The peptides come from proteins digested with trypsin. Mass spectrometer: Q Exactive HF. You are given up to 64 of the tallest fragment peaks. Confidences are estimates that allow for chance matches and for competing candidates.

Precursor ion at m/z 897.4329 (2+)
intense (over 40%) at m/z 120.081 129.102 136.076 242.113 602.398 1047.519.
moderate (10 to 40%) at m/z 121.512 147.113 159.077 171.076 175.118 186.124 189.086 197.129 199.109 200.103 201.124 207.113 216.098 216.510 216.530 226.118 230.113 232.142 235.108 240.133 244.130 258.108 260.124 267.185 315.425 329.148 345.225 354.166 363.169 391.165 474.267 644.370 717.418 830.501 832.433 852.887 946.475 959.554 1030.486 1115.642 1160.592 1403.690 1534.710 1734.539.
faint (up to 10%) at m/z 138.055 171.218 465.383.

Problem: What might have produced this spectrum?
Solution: TSAMDQLTNGMAVELGR
How sure: firm

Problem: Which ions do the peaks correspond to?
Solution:
| m/z | ion |
|---|---|
| 171.08 | b2-18 |
| 175.12 | y1 |
| 189.09 | b2 |
| 232.14 | y2 |
| 242.11 | b3-18 |
| 260.12 | b3 |
| 345.23 | y3 |
| 363.17 | a4 |
| 391.17 | b4 |
| 474.27 | y4 |
| 644.37 | y6 |
| 832.43 | y8 |
| 946.48 | y9 |
| 1030.49 | y10-17 |
| 1047.52 | y10 |
| 1160.59 | y11 |
| 1403.69 | y13 |
| 1534.71 | y14 |

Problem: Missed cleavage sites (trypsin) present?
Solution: Zero.

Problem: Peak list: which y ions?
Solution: y1, y2, y3, y4, y6, y8, y9, y10, y11, y13 and y14.